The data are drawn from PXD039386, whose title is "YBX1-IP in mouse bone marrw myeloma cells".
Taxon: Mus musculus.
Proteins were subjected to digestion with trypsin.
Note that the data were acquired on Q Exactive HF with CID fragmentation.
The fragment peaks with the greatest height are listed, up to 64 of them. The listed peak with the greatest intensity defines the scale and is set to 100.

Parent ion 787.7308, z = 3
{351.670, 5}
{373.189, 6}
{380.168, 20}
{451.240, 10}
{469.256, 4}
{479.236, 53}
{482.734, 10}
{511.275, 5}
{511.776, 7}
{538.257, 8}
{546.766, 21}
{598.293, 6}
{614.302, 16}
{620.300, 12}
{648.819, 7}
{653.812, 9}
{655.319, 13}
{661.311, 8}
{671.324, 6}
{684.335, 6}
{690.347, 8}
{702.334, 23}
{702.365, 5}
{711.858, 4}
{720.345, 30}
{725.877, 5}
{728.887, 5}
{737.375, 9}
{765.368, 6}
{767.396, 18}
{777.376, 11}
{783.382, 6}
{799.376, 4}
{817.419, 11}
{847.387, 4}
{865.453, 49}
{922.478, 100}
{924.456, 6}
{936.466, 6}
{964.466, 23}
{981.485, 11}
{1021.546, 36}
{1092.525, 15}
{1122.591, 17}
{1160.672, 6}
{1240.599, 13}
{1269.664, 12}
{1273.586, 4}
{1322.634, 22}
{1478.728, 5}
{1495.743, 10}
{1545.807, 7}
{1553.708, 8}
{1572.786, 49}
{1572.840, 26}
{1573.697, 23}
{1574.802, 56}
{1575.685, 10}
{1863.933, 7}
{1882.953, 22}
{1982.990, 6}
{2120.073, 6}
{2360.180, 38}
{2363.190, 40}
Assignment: [Carbamidomethyl]-GQHVPGSPFQFTVGPLGEGGAHK
Probability correct: 35%
Alternative assignments: GQH[Carbamidomethyl]VPGSPFQFTVGPLGEGGAHK 35%
Positional isomers that this scan does not fully resolve.
Measured neutral mass: 2360.171 Da
Fragment matches (first sequence): b7-H2O^2+ (351.67) | internal PFQ (373.19) | b3 (380.17) | a4 (451.24) | y5 (469.26) | b4 (479.24) | b9^2+ (482.73) | y11^2+ (511.28) | b10-NH3^2+ (538.26) | b10^2+ (546.77) | y6 (598.29) | b11^2+ (620.30) | y7 (655.32) | b7-H2O (702.33) | b7 (720.35) | y9 (865.45) | y10 (922.48) | a9 (936.47) | b9 (964.47) | y11 (1021.55) | b10 (1092.53) | y12 (1122.59) | y13 (1269.66) | b12-H2O (1322.63) | b14-H2O (1478.73) | y19 (1882.95)